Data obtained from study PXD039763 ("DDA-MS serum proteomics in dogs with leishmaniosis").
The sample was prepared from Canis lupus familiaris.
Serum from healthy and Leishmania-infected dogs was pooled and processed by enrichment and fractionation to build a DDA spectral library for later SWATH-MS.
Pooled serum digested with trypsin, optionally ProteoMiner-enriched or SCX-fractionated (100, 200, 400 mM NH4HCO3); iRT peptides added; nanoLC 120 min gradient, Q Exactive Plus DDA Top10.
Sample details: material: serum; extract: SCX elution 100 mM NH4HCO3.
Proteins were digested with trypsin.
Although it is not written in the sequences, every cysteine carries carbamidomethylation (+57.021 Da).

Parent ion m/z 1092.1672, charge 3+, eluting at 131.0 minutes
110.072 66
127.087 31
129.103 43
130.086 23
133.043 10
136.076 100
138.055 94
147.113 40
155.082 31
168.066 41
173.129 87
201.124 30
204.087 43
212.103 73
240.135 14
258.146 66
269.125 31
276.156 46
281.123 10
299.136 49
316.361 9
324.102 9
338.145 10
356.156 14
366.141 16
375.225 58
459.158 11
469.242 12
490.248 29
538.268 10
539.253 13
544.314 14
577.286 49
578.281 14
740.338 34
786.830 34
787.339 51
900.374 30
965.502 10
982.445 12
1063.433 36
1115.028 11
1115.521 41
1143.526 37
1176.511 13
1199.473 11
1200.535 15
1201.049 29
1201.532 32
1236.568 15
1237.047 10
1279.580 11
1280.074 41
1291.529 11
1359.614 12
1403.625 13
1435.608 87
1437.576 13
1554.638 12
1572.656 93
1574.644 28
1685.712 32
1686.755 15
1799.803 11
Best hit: SLGPNSCSAN(+0.98)GPGLYLIHGSDLYCYSDVEK
Reliability: fairly high
PTMs: deamidation on N10
Molecular formula: C141H212N36O50S2
Theoretical neutral mass: 3273.4594 Da
Mass error: +6.2 ppm
Share of listed intensity explained: 75%
Bond coverage: 20 of 29
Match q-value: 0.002
Source protein: Hemopexin (HPX, A0A8C0T7L3)
Residues: 408-437
Protein's organism: Canis lupus
Precursor neutral mass: 3273.480 Da
Order not fixed by the main ion series: S1-L2, P4-N5, S6-C7, P12-I17, G19-S20
Peak assignments:
147.113 y1
276.156 y2
375.225 y3
490.248 y4
577.286 y5
740.338 y6
900.374 y7
1063.433 y8
1176.511 y9
1291.529 y10
1435.608 y12
1572.656 y13
786.830 y13(2+)
1115.028 y19(2+)
1143.526 y20(2+)
1201.049 y21(2+)
1236.568 y22(2+)
1280.074 y23(2+)
1403.625 y25(2+)
201.124 b2
258.146 b3
469.242 b5
129.103 y1-H2O
130.086 y1-NH3
1554.638 y13-H2O
240.135 b3-H2O
538.268 b6-H2O
539.253 b6-NH3
173.129 a2
127.087 internal GP-CO
155.082 internal GP
212.103 internal PN
269.125 internal GPN
281.123 internal PNS-H2O
299.136 internal PNS
324.102 internal YC
356.156 internal GPNS
544.314 internal PGLYL
110.072 imm. H
133.043 imm. C(cam)
136.076 imm. Y
787.339 y13(2+) 13C